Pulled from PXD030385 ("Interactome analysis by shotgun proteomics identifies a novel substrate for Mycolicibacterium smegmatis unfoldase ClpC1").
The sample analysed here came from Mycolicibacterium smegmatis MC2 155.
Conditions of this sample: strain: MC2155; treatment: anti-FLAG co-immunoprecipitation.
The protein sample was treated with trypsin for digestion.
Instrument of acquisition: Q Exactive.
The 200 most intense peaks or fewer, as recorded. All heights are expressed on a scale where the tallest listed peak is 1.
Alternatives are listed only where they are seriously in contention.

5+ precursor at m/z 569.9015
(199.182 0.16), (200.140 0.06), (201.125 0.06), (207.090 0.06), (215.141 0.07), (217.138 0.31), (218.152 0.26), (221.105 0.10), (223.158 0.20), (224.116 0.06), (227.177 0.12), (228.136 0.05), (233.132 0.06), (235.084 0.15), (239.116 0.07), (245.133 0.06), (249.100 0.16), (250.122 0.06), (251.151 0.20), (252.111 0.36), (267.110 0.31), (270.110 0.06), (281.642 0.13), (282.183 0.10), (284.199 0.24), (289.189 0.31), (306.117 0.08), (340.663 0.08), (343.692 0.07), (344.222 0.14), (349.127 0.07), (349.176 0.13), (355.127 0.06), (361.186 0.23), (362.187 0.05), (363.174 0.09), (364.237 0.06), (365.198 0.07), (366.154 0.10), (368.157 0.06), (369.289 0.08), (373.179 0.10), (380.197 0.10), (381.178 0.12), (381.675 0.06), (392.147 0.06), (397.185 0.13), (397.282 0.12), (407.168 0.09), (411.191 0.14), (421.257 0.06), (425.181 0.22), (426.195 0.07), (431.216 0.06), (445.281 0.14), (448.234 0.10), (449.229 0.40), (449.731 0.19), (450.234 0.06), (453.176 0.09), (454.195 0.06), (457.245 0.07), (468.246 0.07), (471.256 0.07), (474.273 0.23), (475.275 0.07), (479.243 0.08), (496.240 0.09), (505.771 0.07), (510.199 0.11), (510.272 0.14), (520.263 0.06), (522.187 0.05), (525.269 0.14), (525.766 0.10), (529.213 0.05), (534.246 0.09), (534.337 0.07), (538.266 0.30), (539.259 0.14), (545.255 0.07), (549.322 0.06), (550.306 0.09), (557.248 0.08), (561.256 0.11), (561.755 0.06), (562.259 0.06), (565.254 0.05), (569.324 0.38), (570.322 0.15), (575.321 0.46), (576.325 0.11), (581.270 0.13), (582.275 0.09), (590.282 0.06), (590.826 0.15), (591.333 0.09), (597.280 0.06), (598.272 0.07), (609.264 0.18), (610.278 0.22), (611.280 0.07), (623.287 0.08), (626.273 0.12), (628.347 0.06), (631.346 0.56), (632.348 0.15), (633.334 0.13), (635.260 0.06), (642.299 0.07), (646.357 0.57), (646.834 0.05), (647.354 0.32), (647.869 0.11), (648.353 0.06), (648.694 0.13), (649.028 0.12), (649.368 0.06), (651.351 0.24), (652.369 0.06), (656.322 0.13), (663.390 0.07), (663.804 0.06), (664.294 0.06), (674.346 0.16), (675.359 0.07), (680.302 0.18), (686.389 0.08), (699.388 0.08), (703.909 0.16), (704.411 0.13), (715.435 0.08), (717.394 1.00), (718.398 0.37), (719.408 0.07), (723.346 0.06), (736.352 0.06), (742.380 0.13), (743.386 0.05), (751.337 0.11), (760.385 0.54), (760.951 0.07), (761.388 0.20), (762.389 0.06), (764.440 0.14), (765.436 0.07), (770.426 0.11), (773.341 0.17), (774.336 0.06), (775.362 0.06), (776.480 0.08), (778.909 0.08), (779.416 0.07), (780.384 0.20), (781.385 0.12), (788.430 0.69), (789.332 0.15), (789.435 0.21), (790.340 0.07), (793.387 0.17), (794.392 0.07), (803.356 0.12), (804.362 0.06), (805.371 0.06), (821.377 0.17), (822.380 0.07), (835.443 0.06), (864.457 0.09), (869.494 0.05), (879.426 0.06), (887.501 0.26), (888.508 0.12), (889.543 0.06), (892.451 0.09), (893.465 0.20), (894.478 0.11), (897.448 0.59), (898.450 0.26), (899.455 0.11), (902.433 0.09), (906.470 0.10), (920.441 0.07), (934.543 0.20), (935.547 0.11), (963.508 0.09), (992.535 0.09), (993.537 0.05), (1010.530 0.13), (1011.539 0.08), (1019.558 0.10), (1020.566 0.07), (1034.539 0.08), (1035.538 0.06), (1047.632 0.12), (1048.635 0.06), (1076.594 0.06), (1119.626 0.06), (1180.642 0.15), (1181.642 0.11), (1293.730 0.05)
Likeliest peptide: M(ox)LNHNYIGTEHILLGLIHEGEGVAAK (likely, 80%); MLNHNYIGTEH(ox)ILLGLIHEGEGVAAK (long shot, 5%)
These differ only in where the modification sits.
Protein's organism: Mycolicibacterium smegmatis
Annotated peaks for the leading candidate:
218.15,y2
289.19,y3
445.28,y5
631.35,y7
760.39,y8
897.45,y9
449.23,y9^2
1010.53,y10
505.77,y10^2
1180.64,y12
590.83,y12^2
1293.73,y13
703.91,y14^2
648.69,y19^3
686.39,y20^3
626.27,b5
789.33,b6
902.43,b7
663.80,b11^2
200.14,y2-H2O
201.13,y2-NH3
742.38,y8-H2O
879.43,y9-H2O
992.54,y10-H2O
448.23,b4-CH4SO
1034.54,b18-H2O^2
233.13,a2
228.14,internal-GVA
284.20,internal-LLG
362.19,internal-EHI-H2O
364.24,internal-HIL
365.20,internal-LNH
366.15,internal-NHN
368.16,internal-TEH
380.20,internal-EHI
397.28,internal-ILLG
421.26,internal-GLIH
425.18,internal-GTEH
453.18,internal-HEGE
479.24,internal-LNHN
449.73,y9^2 M+1
450.23,y9^2 M+2
591.33,y12^2 M+1
632.35,y7 M+1
649.03,y19^3 M+1
649.37,y19^3 M+2
704.41,y14^2 M+1
743.39,y8-H2O M+1
761.39,y8 M+1
762.39,y8 M+2
790.34,b6 M+1
898.45,y9 M+1
899.46,y9 M+2
993.54,y10-H2O M+1
1011.54,y10 M+1
1181.64,y12 M+1